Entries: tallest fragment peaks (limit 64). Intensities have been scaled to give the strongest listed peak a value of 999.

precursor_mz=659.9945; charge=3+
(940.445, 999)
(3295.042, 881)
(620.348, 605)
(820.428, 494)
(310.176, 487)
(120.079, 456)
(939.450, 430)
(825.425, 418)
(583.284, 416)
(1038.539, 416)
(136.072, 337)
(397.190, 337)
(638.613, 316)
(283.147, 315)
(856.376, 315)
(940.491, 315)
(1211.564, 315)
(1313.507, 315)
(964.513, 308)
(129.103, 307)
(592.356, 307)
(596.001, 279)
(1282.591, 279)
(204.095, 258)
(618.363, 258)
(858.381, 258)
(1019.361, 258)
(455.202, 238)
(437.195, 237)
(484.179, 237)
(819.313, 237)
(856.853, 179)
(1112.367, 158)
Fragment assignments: Imm-F = 120.08; y1-H2O = 129.10; y2 = 310.18; y4 = 583.28; b6 = 620.35; y6 = 825.43; b9 = 939.45; y7 = 940.45; b10 = 1038.54; y10 = 1211.56; b12 = 1282.59
Rank 1: KIGASYFGDVDEIC(cam)IYK
Estimated probability: 99%
Modified residues: carbamidomethylation on C14; Calculated mass: 1976.9554 Da; Bonds covered: 8 of 16; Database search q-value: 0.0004; Precursor neutral mass: 1976.962 Da; Order not fixed by the main ion series: K1-Y6, G8-D9, C14-I15, Y16-K17

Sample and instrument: Proteolysis was carried out with trypsin.